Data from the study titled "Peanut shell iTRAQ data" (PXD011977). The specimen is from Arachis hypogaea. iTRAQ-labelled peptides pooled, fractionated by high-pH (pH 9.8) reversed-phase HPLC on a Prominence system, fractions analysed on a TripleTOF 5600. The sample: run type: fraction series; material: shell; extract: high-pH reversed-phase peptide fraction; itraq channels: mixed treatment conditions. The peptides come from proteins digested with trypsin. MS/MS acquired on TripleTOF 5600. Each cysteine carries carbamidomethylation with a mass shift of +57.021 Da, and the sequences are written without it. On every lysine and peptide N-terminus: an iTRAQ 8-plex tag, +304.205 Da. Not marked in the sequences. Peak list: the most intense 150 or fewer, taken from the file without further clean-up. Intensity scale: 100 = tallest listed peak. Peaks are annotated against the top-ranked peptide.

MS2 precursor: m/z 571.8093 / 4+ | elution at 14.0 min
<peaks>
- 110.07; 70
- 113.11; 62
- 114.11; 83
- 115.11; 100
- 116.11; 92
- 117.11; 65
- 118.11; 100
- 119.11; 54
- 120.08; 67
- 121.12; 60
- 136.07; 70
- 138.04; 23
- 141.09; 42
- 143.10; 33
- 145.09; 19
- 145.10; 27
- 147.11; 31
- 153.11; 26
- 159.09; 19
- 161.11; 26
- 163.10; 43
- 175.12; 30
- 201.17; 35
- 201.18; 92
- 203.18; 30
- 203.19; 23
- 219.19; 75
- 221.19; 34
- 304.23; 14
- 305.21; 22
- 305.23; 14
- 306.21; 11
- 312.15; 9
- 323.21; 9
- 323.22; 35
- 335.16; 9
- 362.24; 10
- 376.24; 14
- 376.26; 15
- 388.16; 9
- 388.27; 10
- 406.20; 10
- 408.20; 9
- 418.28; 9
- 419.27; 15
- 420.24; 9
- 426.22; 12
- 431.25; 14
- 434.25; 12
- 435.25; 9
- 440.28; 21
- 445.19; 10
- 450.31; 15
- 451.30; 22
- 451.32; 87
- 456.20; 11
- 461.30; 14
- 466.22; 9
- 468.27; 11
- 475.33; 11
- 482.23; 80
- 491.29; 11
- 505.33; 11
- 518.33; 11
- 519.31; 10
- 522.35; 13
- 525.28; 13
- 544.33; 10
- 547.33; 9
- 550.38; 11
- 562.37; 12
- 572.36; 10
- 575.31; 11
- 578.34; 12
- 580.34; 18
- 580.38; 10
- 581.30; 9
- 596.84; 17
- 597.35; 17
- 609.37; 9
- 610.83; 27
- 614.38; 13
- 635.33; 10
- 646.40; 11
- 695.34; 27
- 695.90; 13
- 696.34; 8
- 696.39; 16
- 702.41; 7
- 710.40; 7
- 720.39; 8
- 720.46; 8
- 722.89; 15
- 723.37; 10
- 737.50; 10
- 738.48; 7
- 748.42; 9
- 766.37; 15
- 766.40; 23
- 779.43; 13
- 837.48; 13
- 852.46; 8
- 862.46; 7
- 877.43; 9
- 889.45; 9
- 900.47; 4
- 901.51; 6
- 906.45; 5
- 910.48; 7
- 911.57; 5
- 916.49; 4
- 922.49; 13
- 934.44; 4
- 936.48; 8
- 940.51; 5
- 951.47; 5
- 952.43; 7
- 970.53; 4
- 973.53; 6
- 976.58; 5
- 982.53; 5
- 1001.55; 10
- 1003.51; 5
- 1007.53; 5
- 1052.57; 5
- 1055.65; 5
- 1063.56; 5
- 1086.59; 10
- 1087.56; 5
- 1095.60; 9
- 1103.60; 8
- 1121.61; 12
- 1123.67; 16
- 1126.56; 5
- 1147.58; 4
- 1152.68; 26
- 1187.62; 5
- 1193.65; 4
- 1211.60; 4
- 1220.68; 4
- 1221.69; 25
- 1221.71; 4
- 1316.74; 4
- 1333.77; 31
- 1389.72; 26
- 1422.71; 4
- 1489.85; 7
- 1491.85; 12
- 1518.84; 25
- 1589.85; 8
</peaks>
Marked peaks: 175.12 (y(1)+), 482.23 (y(4)+), 581.30 (y(5)+), 695.34 (y(7)+), 766.37 (y(8)+), 951.47 (y(10)+), 468.27 (b(1)+), 575.31 (b(9)++), 1220.68 (b(10)+), 610.83 (b(10)++), 1333.77 (b(11)+), 695.90 (b(12)++), 1518.84 (b(13)+), 1589.85 (b(14)+), 852.46 (b(16)++), 408.20 (y(3)-NH3+), 877.43 (y(9)-NH3+), 934.44 (y(10)-NH3+), 900.47 (y(20)-NH3++), 922.49 (b(7)-NH3+), 1316.74 (b(11)-NH3+), 1003.51 (b(19)-NH3++), 440.28 (a(1)+), 136.07 (Imm-Y), 305.21 (whole tag), 113.11 (tag reporter), 114.11 (tag reporter), 115.11 (tag reporter), 116.11 (tag reporter), 117.11 (tag reporter), 118.11 (tag reporter), 119.11 (tag reporter), 121.12 (tag reporter), 306.21 (whole tag isotope), 696.34 (y(7)+ isotope)
Putative peptide: YGSGGGRPLALGQAGGVGYSR 90%
Modified residues: only the fixed ones; Calculated mass: 2283.2027 Da; Backbone bonds with an ion: 10 of 20; Neutral mass: 2283.208 Da; Order not fixed by the main ion series: G2-L9, G18-S20